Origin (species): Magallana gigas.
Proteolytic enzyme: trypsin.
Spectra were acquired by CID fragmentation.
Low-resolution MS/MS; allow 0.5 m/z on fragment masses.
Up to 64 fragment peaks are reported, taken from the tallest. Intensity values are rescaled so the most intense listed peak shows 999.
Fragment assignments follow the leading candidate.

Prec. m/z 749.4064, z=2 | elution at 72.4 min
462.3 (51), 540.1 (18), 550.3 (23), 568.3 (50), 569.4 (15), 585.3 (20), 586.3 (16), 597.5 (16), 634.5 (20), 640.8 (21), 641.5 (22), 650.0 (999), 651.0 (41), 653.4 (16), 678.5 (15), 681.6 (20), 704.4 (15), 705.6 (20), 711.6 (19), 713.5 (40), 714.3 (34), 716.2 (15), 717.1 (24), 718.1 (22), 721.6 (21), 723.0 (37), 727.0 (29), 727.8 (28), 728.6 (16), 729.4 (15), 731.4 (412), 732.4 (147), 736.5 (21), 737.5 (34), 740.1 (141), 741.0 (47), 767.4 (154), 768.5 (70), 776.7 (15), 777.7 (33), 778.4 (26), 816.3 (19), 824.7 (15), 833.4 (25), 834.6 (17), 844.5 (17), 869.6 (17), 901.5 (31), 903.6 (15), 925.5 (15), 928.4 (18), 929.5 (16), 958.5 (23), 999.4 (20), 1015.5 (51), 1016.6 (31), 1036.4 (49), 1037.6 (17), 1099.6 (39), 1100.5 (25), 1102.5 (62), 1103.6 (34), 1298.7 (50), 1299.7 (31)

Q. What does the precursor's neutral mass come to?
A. Neutral mass: 1496.798 Da; formula: (m/z − 1.00728) × 2.

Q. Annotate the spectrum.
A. 462.3 y4 | 731.4 y7 +PAT | 901.5 y9 +GI | 958.5 y10 +G | 1015.5 y11 +G | 1102.5 y12 +S | 1298.7 y14 +PV | 650.0 y14 2+ | 767.4 b9 | 1036.4 b12 +PAT | 740.1 prec-H2O 2+ | 732.4 y7 isotope | 768.5 b9 isotope | 1016.6 y11 isotope | 1037.6 b12 isotope | 1103.6 y12 isotope | 1299.7 y14 isotope

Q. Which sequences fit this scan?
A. AQPVSGGGIPATPFAK (confidence 0.99)

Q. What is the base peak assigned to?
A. At m/z 650.0 the ion is y14 2+, which denotes the last 14 residues (PVSGGGIPATPFAK), charge 2+.